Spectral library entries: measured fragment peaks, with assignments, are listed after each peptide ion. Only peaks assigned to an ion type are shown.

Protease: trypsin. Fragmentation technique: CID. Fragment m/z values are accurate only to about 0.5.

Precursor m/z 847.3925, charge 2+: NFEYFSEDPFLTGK
305.3 / 27 = y3
391.4 / 20 = b3
536.2 / 13 = b4-H2O
537.3 / 16 = b4-NH3
554.4 / 26 = b4
662.5 / 43 = y6
663.4 / 14 = y6 M+1
701.5 / 23 = b5
777.5 / 59 = y7
778.5 / 32 = y7 M+1
790.5 / 11 = y13^2
838.7 / 100 = prec-H2O^2
906.6 / 29 = y8
917.6 / 39 = b7
918.6 / 8 = b7 M+1
993.5 / 89 = y9
994.5 / 35 = y9 M+1
1014.4 / 18 = b8-H2O
1032.4 / 35 = b8
1033.4 / 29 = b8 M+1
1122.7 / 28 = y10-H2O
1140.6 / 24 = y10
1259.7 / 10 = b10-NH3
1303.7 / 70 = y11
1304.7 / 31 = y11 M+1
1372.5 / 11 = b11-NH3
1432.6 / 24 = y12
1433.6 / 16 = y12 M+1
1490.6 / 40 = b12
1491.6 / 42 = b12 M+1
Match confidence: very high, 99%

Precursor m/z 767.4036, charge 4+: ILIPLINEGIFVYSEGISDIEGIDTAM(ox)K
340.4 / 4 = b3
466.3 / 9 = y4
581.3 / 26 = y5
582.3 / 4 = y5 M+1
662.1 / 24 = b12^2
683.6 / 19 = y13^2
694.5 / 5 = y6
743.6 / 8 = b13^2
748.0 / 11 = y14^2
749.5 / 5 = a7
751.5 / 31 = y7
752.5 / 7 = y7 M+1
791.4 / 11 = y15^2
851.7 / 17 = b15^2
862.6 / 4 = y8-H2O
873.2 / 100 = y16^2
880.3 / 26 = b16^2 or y8
922.8 / 29 = y17^2
936.8 / 14 = b17^2
963.7 / 9 = b9
996.0 / 19 = y18^2
1076.9 / 30 = b10
1077.8 / 7 = b10 M+1
1195.7 / 8 = y11 or a11
1223.8 / 16 = b11
1224.9 / 5 = b11 M+1
1322.8 / 5 = b12
Match confidence: very high, 99%

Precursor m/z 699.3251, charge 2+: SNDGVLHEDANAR
406.8 / 8 = y7^2
431.3 / 26 = y4
445.5 / 6 = a5
456.2 / 6 = b5-NH3
473.3 / 10 = b5
541.6 / 100 = y10^2
546.4 / 6 = y5
569.3 / 5 = b6-NH3
598.9 / 17 = y11^2
675.6 / 30 = y6
676.5 / 10 = y6 M+1
690.6 / 63 = prec-H2O^2
706.5 / 11 = b7-NH3
723.5 / 14 = b7
724.5 / 5 = b7 M+1
812.5 / 63 = y7
813.4 / 18 = y7 M+1
852.7 / 18 = b8
853.6 / 5 = b8 M+1
925.6 / 57 = y8
926.6 / 15 = y8 M+1
967.4 / 17 = b9
968.2 / 3 = b9 M+1
Match confidence: very high, 99%

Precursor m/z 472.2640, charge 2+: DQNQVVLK
226.1 / 7 = b2-H2O
227.0 / 10 = b2-NH3
244.1 / 23 = b2
260.2 / 26 = y2
341.2 / 2 = b3-NH3
358.2 / 4 = b3
359.3 / 24 = y3
360.3 / 2 = y3 M+1
414.8 / 7 = y7^2
458.4 / 19 = y4
459.4 / 4 = y4 M+1
463.6 / 50 = prec-H2O^2
486.2 / 7 = b4
567.3 / 2 = b5-H2O
568.3 / 5 = b5-NH3
585.3 / 16 = b5
586.5 / 17 = y5
587.5 / 2 = y5 M+1
666.5 / 3 = b6-H2O
667.4 / 8 = b6-NH3
683.5 / 3 = y6-NH3
684.4 / 17 = b6
685.5 / 4 = b6 M+1
700.5 / 100 = y6
701.5 / 21 = y6 M+1
779.4 / 5 = b7-H2O
780.5 / 10 = b7-NH3
781.5 / 2 = b7-NH3 M+1
797.5 / 22 = b7
798.5 / 6 = b7 M+1
Match confidence: very high, 99%

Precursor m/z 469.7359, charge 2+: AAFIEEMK
278.3 / 7 = y2
290.2 / 7 = b3
375.3 / 7 = a4
398.8 / 73 = y6^2
403.3 / 11 = b4
407.3 / 8 = y3
460.2 / 51 = prec-H2O^2
536.3 / 31 = y4
537.4 / 5 = y4 M+1
649.4 / 42 = y5
650.4 / 8 = y5 M+1
661.5 / 8 = b6
662.4 / 3 = b6 M+1
792.4 / 11 = b7
793.4 / 3 = b7 M+1
796.4 / 100 = y6
797.6 / 17 = y6 M+1
Match confidence: very high, 99%